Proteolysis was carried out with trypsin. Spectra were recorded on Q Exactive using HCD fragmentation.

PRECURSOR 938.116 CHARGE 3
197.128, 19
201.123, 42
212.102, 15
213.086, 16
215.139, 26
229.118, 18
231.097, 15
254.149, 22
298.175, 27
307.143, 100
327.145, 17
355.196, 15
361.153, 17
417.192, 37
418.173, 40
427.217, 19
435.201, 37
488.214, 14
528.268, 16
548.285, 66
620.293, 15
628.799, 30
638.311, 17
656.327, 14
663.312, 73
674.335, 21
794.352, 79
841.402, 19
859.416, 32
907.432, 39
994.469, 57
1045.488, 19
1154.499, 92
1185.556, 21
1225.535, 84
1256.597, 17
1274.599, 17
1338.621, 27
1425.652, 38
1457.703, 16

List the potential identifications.
LTTETGAGQWGTALSLAC[Carbamidomethyl]SLMDLQC[Carbamidomethyl]K - high

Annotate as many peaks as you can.
307.143 is y2; 1154.499 is y9; 1225.535 is y10; 794.352 is y6; 663.312 is y5; 548.285 is y4; 994.469 is y8; 201.123 is int(LS); 418.173 is y3-NH3; 907.432 is y7; 1425.652 is y12; 435.201 is y3; 417.192 is y3-H2O; 859.416 is b9; 298.175 is b3-H2O; 1338.621 is y11; 215.139 is b2; 674.335 is b7; 1185.556 is b12-H2O; 427.217 is b4-H2O; 197.128 is b2-H2O; 1045.488 is b10; 841.402 is b9-H2O; 229.118 is int(DL); 1256.597 is b13-H2O; 1274.599 is b13; 361.153 is int(C[Carbamidomethyl]SL); 528.268 is b5-H2O; 213.086 is int(TE-H2O); 231.097 is int(TE); 656.327 is b7-H2O; 488.214 is int(MDLQ)

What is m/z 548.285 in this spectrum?
That peak, m/z 548.285, is y4: the last 4 residues (LQCK), charge 1+.

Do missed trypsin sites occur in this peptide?
Missed cleavages: none.

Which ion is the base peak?
m/z 307.143 is labelled y2, which refers to the last 2 residues (CK), charge 1+.

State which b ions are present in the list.
b2, b7, b9, b10 and b13.